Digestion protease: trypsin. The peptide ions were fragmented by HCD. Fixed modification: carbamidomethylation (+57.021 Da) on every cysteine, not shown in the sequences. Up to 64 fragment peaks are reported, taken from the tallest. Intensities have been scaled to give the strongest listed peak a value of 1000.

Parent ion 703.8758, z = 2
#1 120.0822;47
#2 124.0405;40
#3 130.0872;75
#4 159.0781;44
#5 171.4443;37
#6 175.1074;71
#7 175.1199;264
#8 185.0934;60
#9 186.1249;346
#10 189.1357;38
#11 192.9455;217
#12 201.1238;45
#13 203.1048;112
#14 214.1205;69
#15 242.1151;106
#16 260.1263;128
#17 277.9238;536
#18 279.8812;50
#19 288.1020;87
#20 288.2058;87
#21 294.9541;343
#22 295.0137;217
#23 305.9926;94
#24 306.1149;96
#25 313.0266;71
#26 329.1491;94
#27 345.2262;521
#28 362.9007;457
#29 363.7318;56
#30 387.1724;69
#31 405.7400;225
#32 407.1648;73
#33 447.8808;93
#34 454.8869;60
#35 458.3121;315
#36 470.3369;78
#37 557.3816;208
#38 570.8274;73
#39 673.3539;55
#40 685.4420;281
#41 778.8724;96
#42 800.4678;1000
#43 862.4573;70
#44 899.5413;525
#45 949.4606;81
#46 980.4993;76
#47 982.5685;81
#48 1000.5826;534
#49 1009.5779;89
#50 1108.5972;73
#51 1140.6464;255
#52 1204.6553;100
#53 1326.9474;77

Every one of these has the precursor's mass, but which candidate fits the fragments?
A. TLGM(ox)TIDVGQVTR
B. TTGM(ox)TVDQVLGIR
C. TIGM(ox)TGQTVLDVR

Best fit: B

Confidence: 0.99
Fragment assignments: internal TG 159.0781 | a2 175.1074 | y1 175.1199 | b2-H2O 185.0934 | internal TV 201.1238 | b2 203.1048 | b3-H2O 242.1151 | b3 260.1263 | internal TGM(ox)-H2O 288.1020 | y2 288.2058 | internal TGM(ox) 306.1149 | y3 345.2262 | b4 407.1648 | y4 458.3121 | y5 557.3816 | y6 685.4420 | y7 800.4678 | y8 899.5413 | y9-H2O 982.5685 | y9 1000.5826 | y11-CH4SO 1140.6464 | y11 1204.6553